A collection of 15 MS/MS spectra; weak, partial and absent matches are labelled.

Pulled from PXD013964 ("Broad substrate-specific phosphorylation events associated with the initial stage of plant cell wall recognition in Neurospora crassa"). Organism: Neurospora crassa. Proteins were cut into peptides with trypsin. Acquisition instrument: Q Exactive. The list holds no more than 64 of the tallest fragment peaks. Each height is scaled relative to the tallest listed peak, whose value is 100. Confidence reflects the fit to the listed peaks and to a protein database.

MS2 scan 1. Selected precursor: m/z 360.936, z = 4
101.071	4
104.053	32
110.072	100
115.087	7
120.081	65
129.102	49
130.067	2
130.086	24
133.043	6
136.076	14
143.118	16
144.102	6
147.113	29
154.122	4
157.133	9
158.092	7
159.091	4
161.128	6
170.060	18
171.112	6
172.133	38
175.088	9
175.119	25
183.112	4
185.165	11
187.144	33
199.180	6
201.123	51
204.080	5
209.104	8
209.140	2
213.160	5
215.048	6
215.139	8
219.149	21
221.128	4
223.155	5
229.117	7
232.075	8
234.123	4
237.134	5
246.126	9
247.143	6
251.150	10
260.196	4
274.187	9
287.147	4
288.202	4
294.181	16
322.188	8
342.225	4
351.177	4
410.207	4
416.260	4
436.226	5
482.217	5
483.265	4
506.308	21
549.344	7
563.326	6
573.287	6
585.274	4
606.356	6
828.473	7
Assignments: 147.113 y1 | 294.181 y2 | 828.473 y7 | 483.265 y8^2 | 129.102 y1-H2O | 130.086 y1-NH3 | 175.088 a2 | 322.188 int. LHA | 351.177 int. NHV | 482.217 int. AC[Carbamidomethyl]LH | 104.053 immonium M | 110.072 immonium H | 120.081 immonium F | 133.043 immonium C(cam)
Candidate: MAC[Carbamidomethyl]LHALNHVFK, 90%
Measured neutral mass: 1439.715 Da

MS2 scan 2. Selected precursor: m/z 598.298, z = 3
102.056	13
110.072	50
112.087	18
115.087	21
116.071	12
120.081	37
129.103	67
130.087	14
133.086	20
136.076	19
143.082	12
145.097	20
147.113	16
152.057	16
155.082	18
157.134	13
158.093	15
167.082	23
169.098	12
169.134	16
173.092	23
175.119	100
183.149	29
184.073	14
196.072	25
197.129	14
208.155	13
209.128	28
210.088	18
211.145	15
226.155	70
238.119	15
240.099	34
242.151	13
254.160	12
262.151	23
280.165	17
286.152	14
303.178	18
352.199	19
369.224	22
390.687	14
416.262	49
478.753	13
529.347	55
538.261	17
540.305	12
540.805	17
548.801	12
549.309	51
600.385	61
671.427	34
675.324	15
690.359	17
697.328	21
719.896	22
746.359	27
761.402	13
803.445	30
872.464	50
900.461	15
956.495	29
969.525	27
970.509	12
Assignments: 175.119 y1 | 303.178 y2 | 416.262 y3 | 529.347 y4 | 600.385 y5 | 671.427 y6 | 719.896 y14^2 | 173.092 b2 | 158.093 y1-NH3 | 286.152 y2-NH3 | 155.082 b2-H2O | 145.097 a2 | 112.087 immonium R-NH3
Candidate: ATT[Phospho]PRPGSSDAAALLQR selected as M+1, 90%
Measured neutral mass: 1791.872 Da (M+1 peak)

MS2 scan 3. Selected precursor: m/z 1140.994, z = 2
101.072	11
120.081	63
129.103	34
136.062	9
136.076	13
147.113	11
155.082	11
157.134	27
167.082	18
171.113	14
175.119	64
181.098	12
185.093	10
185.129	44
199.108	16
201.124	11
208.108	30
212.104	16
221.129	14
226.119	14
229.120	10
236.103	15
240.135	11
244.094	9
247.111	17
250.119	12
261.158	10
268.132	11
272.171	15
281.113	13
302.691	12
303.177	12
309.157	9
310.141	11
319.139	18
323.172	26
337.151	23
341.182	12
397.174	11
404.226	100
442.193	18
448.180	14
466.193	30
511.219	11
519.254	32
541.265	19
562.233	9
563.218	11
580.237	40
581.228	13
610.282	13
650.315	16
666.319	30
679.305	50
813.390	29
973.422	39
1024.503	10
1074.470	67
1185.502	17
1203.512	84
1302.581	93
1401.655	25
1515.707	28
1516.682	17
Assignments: 175.119 y1 | 303.177 y2 | 404.226 y3 | 519.254 y4 | 666.319 y5 | 813.390 y6 | 973.422 y7 | 1074.470 y8 | 1203.512 y9 | 1302.581 y10 | 1401.655 y11 | 185.129 b2 | 1185.502 y9-H2O | 341.182 b4-H3PO4 | 157.134 a2 | 171.113 int. PT-CO | 181.098 int. PT-H2O | 199.108 int. PT | 201.124 int. VE-CO | 229.120 int. VE | 244.094 int. EN | 442.193 int. PTEN | 511.219 int. FFDT | 541.265 int. PTENV | 101.072 immonium Q | 120.081 immonium F
Candidate: LASS[Phospho]PTENVVETC[Carbamidomethyl]FFDTQR, 75%; LAS[Phospho]SPTENVVETC[Carbamidomethyl]FFDTQR, 15%; LASSPT[Phospho]ENVVETC[Carbamidomethyl]FFDTQR, 5%
Measured neutral mass: 2279.973 Da

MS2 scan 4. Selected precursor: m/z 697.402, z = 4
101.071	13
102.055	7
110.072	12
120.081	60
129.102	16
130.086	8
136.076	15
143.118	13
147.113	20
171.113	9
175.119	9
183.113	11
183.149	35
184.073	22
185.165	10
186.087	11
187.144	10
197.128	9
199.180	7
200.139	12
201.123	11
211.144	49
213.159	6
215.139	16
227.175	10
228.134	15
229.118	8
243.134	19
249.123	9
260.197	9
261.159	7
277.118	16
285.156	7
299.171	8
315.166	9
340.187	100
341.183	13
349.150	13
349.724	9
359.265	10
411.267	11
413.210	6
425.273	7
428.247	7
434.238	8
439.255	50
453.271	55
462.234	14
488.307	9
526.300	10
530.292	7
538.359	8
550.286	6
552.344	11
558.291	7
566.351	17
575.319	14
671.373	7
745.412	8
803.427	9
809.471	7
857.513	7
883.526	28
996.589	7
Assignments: 147.113 y1 | 260.197 y2 | 359.265 y3 | 488.307 y4 | 349.724 y6^2 | 883.526 y8 | 349.150 b3 | 462.234 b4 | 575.319 b5 | 129.102 y1-H2O | 130.086 y1-NH3 | 809.471 y7-NH3 | 558.291 b5-NH3 | 671.373 b6-NH3 | 434.238 a4 | 186.087 int. GAG | 285.156 int. GLN | 299.171 int. LGQ | 315.166 int. SNL | 340.187 int. PLE | 428.247 int. SNLL | 439.255 int. PLEV | 101.071 immonium Q | 102.055 immonium E | 120.081 immonium F
Candidate: FSNLLLGAGLNLFEVTTLGQPLEVIK, 90%
Measured neutral mass: 2785.579 Da

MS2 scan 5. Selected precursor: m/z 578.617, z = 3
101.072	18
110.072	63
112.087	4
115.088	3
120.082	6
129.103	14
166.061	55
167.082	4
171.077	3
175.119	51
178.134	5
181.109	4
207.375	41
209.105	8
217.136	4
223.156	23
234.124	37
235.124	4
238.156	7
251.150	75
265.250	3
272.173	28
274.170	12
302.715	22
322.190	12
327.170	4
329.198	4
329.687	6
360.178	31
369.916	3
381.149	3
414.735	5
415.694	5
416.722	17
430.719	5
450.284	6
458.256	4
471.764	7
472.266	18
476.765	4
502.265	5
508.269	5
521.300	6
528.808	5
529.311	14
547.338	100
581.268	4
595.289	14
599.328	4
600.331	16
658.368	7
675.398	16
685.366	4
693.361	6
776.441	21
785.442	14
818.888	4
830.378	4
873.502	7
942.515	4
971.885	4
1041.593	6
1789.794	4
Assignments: 175.119 y1 | 450.284 y3 | 547.338 y4 | 274.170 y4^2 | 675.398 y5 | 776.441 y6 | 873.502 y7 | 251.150 b2 | 322.190 b3 | 595.289 b6 | 658.368 y5-NH3 | 329.687 y5-NH3^2 | 942.515 y8-H3PO4 | 471.764 y8-H3PO4^2 | 1041.593 y9-H3PO4 | 521.300 y9-H3PO4^2 | 600.331 y11-H3PO4^2 | 693.361 y13-H3PO4^2 | 430.719 b9-H3PO4^2 | 223.156 a2 | 181.109 int. HA-CO | 209.105 int. HA | 327.170 int. PTQ | 101.072 immonium Q | 110.072 immonium H | 112.087 immonium R-NH3 | 120.082 immonium F
Candidate: IHADGTVS[Phospho]PTQPFKR, 99%
Measured neutral mass: 1732.829 Da

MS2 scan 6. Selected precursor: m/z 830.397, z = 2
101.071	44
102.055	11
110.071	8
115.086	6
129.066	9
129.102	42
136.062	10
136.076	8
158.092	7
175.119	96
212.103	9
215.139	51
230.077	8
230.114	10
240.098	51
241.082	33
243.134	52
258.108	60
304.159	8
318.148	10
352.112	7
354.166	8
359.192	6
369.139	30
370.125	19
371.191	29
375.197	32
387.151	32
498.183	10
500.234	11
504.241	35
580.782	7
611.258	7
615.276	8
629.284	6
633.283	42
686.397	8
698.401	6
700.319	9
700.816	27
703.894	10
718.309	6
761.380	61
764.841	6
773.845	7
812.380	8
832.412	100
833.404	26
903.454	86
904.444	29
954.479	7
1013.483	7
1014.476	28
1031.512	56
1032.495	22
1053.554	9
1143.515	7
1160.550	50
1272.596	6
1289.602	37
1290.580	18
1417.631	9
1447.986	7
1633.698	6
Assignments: 175.119 y1 | 304.159 y2 | 375.197 y3 | 504.241 y4 | 633.283 y5 | 761.380 y6 | 832.412 y7 | 903.454 y8 | 1031.512 y9 | 1160.550 y10 | 580.782 y10^2 | 1289.602 y11 | 1417.631 y12 | 773.845 y13^2 | 243.134 b2 | 371.191 b3 | 500.234 b4 | 629.284 b5 | 158.092 y1-NH3 | 615.276 y5-H2O | 1013.483 y9-H2O | 1014.476 y9-NH3 | 1143.515 y10-NH3 | 700.319 y12-H2O^2 | 700.816 y12-NH3^2 | 764.841 y13-H2O^2 | 354.166 b3-NH3 | 611.258 b5-H2O | 215.139 a2 | 230.114 int. EQ-CO | 240.098 int. EQ-H2O | 258.108 int. EQ | 369.139 int. EQE-H2O | 387.151 int. EQE | 101.071 immonium Q | 102.055 immonium E
Candidate: LEQEEQAAKEEAER, 99%
Measured neutral mass: 1658.779 Da

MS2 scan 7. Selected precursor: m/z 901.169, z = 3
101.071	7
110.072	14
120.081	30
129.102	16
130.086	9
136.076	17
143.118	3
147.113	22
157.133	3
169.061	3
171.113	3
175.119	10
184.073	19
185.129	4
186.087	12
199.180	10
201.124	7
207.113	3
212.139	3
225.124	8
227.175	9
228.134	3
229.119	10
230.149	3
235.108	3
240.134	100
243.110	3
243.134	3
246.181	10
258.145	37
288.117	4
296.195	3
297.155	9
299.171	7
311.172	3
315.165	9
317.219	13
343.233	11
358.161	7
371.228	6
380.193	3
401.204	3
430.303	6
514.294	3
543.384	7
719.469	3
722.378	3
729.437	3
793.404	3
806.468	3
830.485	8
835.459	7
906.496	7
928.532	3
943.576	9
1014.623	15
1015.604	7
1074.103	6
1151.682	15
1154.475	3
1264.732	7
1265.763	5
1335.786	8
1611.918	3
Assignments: 147.113 y1 | 246.181 y2 | 317.219 y3 | 430.303 y4 | 543.384 y5 | 729.437 y7 | 830.485 y8 | 943.576 y9 | 1014.623 y10 | 1151.682 y11 | 1335.786 y13 | 1611.918 y15 | 806.468 y15^2 | 258.145 b3 | 371.228 b4 | 129.102 y1-H2O | 130.086 y1-NH3 | 240.134 b3-H2O | 230.149 a3 | 343.233 a4 | 143.118 int. IG-CO | 157.133 int. LA-CO | 171.113 int. IG | 185.129 int. LA | 186.087 int. GQ | 199.180 int. LI-CO | 201.124 int. SL | 207.113 int. SF-CO | 225.124 int. EL-H2O | 227.175 int. LI | 235.108 int. SF | 243.110 int. GQG | 243.134 int. EL | 288.117 int. TGE | 299.171 int. IGQ | 401.204 int. ITGE | 101.071 immonium Q | 110.072 immonium H | 120.081 immonium F | 136.076 immonium Y
Candidate: GSLIGQGSFGSVYLALHAITGELLAVK, 99%
Measured neutral mass: 2700.485 Da

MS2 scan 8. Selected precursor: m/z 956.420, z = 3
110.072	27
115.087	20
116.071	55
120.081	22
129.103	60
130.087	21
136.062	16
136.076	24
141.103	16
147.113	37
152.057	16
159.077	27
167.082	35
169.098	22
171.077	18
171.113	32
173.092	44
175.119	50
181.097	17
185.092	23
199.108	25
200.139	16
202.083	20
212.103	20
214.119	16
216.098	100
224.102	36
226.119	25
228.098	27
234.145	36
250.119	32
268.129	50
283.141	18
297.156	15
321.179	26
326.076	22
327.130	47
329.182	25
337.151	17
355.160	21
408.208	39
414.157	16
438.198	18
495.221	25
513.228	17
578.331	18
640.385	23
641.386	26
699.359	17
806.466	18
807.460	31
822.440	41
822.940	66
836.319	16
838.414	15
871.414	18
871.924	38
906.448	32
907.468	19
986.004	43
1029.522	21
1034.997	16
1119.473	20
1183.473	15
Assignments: 147.113 y1 | 234.145 y2 | 321.179 y3 | 408.208 y4 | 822.440 y8 | 495.221 y9^2 | 871.924 y17^2 | 1034.997 y20^2 | 159.077 b2 | 326.076 b3 | 129.103 y1-H2O | 130.087 y1-NH3 | 822.940 y17-H3PO4^2 | 986.004 y20-H3PO4^2 | 1029.522 y21-H3PO4^2 | 228.098 b3-H3PO4 | 513.228 b6-H3PO4 | 216.098 int. SAG | 327.130 int. PND | 120.081 immonium F
Candidate: TGS[Phospho]PTSTSPNDPTSAGAIRS[Phospho]PFGLSSSK, 50%; TGS[Phospho]PTSTSPNDPTS[Phospho]AGAIRSPFGLSSSK, 25%; TGS[Phospho]PTSTSPNDPT[Phospho]SAGAIRSPFGLSSSK, 5%
Measured neutral mass: 2866.238 Da

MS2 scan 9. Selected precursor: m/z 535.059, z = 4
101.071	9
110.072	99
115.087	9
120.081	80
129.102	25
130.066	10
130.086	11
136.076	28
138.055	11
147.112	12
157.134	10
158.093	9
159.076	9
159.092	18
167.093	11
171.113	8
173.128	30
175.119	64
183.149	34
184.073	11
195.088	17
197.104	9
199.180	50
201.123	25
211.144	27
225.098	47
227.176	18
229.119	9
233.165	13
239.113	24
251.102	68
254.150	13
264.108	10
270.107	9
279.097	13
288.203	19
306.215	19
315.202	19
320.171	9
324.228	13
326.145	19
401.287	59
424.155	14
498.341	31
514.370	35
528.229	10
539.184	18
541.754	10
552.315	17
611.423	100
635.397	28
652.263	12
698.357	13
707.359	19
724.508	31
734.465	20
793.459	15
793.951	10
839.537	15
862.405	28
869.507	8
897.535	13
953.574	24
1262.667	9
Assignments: 175.119 y1 | 288.203 y2 | 401.287 y3 | 514.370 y4 | 611.423 y5 | 306.215 y5^2 | 724.508 y6 | 839.537 y7 | 953.574 y8 | 793.459 y14^2 | 227.176 b2 | 552.315 b5 | 707.359 b13^2 | 158.093 y1-NH3 | 698.357 b13-H2O^2 | 199.180 a2 | 167.093 int. GH-CO | 173.128 int. LS-CO | 183.149 int. PL-CO | 195.088 int. GH | 197.104 int. SH-CO | 201.123 int. LS | 211.144 int. PL | 225.098 int. SH | 229.119 int. ID | 239.113 int. HT | 324.228 int. PLI | 326.145 int. SHT | 424.155 int. DGHN | 110.072 immonium H
Candidate: ILSHTPLIDGHNDLPILLR, 99%
Measured neutral mass: 2136.207 Da

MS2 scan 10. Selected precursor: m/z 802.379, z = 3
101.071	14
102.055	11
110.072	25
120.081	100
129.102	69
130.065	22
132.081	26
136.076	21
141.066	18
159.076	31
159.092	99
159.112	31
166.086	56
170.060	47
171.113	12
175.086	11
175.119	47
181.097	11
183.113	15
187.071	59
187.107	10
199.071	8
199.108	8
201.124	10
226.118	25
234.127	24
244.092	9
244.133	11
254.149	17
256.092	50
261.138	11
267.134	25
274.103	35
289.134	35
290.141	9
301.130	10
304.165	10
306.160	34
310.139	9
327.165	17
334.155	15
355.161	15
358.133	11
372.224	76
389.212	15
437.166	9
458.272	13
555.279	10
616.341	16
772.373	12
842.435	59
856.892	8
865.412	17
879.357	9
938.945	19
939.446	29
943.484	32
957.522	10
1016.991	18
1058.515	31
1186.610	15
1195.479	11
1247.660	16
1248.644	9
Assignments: 175.119 y1 | 389.212 y3 | 616.341 y5 | 842.435 y7 | 943.484 y8 | 1058.515 y9 | 1186.610 y10 | 772.373 y13^2 | 865.412 y14^2 | 938.945 y15^2 | 1016.991 y17^2 | 187.071 b2 | 274.103 b3 | 856.892 y14-NH3^2 | 256.092 b3-H2O | 355.161 b4-H2O | 159.076 a2 | 159.112 int. SV-CO | 171.113 int. TP-CO | 181.097 int. TP-H2O | 187.107 int. SV | 199.108 int. TP | 244.092 int. NE | 301.130 int. WN | 304.165 int. GVF | 306.160 int. FW-CO | 334.155 int. FW | 358.133 int. NNE | 102.055 immonium E | 120.081 immonium F | 159.092 immonium W | 939.446 y15^2 isotope
Candidate: GESVGVFWNNEKDTPENIVDR, 90%
Measured neutral mass: 2404.115 Da

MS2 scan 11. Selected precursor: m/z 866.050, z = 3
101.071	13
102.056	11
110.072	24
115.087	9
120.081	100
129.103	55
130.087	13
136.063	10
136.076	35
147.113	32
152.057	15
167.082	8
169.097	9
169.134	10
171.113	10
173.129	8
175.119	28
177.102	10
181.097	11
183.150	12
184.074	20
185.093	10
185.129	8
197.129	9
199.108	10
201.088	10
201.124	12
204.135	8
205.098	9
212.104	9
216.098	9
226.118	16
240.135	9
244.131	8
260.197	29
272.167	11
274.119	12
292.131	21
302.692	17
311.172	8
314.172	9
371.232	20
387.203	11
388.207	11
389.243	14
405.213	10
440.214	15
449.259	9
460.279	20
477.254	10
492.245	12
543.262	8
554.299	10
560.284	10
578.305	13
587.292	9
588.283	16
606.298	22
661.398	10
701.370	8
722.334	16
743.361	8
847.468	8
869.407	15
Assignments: 147.113 y1 | 204.135 y2 | 405.213 y4 | 492.245 y5 | 722.334 y7 | 869.407 y8 | 244.131 b2 | 743.361 b7 | 129.103 y1-H2O | 130.087 y1-NH3 | 387.203 y4-H2O | 226.118 b2-H2O | 102.056 immonium E | 120.081 immonium F | 136.076 immonium Y
Candidate: KDPDSTVAGEGGSYDTFFTESSNGK, 90%
Measured neutral mass: 2595.128 Da

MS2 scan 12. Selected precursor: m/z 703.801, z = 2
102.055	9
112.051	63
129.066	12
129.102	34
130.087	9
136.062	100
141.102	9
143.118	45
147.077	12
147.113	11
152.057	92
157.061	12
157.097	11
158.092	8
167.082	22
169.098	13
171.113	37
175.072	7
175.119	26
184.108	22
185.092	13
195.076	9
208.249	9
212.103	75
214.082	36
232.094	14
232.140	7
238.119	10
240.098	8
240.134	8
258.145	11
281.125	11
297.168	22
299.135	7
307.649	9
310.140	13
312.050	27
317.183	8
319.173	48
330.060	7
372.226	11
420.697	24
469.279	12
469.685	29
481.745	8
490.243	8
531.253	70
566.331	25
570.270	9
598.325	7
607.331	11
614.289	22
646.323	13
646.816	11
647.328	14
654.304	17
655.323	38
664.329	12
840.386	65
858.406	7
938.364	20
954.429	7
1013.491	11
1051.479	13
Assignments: 175.119 y1 | 319.173 y3 | 531.253 y5 | 938.364 y8 | 469.685 y8^2 | 171.113 b2 | 258.145 b3 | 158.092 y1-NH3 | 614.289 y6-H3PO4 | 307.649 y6-H3PO4^2 | 840.386 y8-H3PO4 | 420.697 y8-H3PO4^2 | 954.429 y9-H3PO4 | 1051.479 y10-H3PO4 | 240.134 b3-H2O | 143.118 a2 | 281.125 int. SPN-H2O | 299.135 int. SPN | 102.055 immonium E
Candidate: GLSPNPET[Phospho]PDGSR, 99%
Measured neutral mass: 1405.587 Da

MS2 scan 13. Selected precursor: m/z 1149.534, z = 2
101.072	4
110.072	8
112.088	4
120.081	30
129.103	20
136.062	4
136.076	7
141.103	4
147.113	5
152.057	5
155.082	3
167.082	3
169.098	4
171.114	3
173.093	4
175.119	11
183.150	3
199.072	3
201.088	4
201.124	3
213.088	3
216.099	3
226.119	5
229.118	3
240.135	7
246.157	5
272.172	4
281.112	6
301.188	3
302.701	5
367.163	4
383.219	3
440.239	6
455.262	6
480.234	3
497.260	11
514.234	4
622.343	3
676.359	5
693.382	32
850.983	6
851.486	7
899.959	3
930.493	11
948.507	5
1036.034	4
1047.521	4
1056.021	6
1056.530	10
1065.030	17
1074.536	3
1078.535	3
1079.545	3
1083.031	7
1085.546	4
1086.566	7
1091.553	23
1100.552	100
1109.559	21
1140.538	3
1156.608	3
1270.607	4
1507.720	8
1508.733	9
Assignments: 246.157 y2 | 383.219 y3 | 440.239 y4 | 497.260 y5 | 693.382 y7 | 1270.607 b11 | 480.234 y5-NH3 | 676.359 y7-NH3 | 930.493 y10-H3PO4 | 1036.034 y20-H3PO4^2 | 199.072 b2-H2O | 1507.720 b14-H3PO4 | 1056.021 b20-H3PO4^2 | 1100.552 precursor-H3PO4^2 | 1140.538 precursor-H2O^2 | 141.103 int. PA-CO | 169.098 int. PA | 201.124 int. TV | 216.099 int. NT | 110.072 immonium H | 112.088 immonium R-NH3 | 120.081 immonium F | 136.076 immonium Y | 1056.530 b20-H3PO4^2 isotope | 1508.733 b14-H3PO4 isotope
Candidate: ESVSFYNTVSRPAS[Phospho]PVGGHRA, 65%; ES[Phospho]VSFYNTVSRPASPVGGHRA, 10%; ESVSFYNTVS[Phospho]RPASPVGGHRA, 5%; ESVS[Phospho]FYNTVSRPASPVGGHRA, 5%
Measured neutral mass: 2297.053 Da

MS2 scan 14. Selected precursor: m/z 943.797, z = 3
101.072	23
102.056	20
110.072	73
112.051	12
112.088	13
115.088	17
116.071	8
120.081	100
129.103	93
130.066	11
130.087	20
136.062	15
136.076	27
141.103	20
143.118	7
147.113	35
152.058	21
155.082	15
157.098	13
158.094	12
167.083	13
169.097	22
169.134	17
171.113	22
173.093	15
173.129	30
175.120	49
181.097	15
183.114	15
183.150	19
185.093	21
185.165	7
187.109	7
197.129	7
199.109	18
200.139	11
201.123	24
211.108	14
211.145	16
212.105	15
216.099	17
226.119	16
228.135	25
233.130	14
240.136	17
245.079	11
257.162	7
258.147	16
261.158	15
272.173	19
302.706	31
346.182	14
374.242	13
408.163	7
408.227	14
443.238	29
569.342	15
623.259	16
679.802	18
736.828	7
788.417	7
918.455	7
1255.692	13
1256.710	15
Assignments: 147.113 y1 | 374.242 y3 | 788.417 y7 | 228.135 b2 | 736.828 b12^2 | 129.103 y1-H2O | 130.087 y1-NH3 | 257.162 y2-H2O | 258.147 y2-NH3 | 211.108 b2-NH3 | 200.139 a2 | 101.072 immonium Q | 102.056 immonium E | 110.072 immonium H | 136.076 immonium Y
Candidate: INPYM[Oxidation]SNPC[Carbamidomethyl]HIELILTEADEVVQK, 60%
Measured neutral mass: 2828.369 Da

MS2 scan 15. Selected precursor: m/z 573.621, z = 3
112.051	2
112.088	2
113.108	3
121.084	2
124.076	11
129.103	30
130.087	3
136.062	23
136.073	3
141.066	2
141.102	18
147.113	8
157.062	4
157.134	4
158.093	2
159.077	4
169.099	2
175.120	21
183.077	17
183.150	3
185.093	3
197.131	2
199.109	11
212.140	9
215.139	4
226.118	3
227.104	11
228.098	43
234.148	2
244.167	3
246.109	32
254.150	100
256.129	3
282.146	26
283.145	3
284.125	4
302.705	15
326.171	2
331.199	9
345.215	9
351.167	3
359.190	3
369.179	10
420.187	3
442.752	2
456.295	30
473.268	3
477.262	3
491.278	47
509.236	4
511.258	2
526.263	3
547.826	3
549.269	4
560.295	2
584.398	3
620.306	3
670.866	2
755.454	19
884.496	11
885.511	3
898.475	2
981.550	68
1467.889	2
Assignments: 175.120 y1 | 456.295 y4 | 755.454 y7 | 884.496 y8 | 442.752 y8^2 | 981.550 y9 | 491.278 y9^2 | 547.826 y10^2 | 158.093 y1-NH3 | 183.077 b2-H3PO4 | 282.146 b3-H3PO4 | 369.179 b4-H3PO4 | 228.098 int. SSA-H2O | 246.109 int. SSA | 284.125 int. PEG | 526.263 int. PEGNK | 112.088 immonium R-NH3
Candidate: [Acetyl]-AS[Phospho]VSSALPEGNKPALR, 85%; [Acetyl]-ASVS[Phospho]SALPEGNKPALR, 10%
Measured neutral mass: 1717.841 Da